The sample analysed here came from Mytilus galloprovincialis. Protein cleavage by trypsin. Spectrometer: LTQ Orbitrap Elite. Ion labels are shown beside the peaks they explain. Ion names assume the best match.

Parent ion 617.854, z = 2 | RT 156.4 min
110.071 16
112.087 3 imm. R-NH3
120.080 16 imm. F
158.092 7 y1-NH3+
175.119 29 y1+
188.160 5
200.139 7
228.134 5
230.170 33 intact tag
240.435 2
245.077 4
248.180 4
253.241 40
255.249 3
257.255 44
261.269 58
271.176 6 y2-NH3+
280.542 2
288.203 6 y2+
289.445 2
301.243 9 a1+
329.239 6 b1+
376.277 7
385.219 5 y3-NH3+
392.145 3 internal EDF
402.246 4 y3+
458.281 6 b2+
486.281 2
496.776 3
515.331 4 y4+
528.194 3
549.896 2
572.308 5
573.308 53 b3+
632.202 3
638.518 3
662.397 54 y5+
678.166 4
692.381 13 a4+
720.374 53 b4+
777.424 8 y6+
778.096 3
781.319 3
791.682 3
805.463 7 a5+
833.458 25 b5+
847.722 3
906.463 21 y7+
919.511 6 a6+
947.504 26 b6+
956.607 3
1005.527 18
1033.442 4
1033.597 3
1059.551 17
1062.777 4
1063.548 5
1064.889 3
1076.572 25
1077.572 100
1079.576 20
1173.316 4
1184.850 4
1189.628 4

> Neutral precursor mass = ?
M = (m/z − 1.00728) × 2 = 1233.693 Da.

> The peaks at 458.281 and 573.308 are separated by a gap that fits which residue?
The spacing comes out at 115.027. That corresponds to aspartate (D), residue mass 115.027.

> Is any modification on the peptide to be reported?
Yes, the peptide has a TMT 6/10/11-plex tag on the N-terminus.

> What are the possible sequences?
(tmt)-VEDFLNLR
Probability: 0.99

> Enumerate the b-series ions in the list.
b1, b2, b3, b4, b5 and b6.

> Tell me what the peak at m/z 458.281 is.
The signal at m/z 458.281 corresponds to b2+, namely the first 2 residues (VE), charge 1+.

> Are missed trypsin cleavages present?
Missed sites: 0.

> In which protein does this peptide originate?
Intraflagellar transport protein 56 (MGAL_10B033604, A0A8B6C9P1), residues 31 to 38; number of other genes with the same peptide: 1.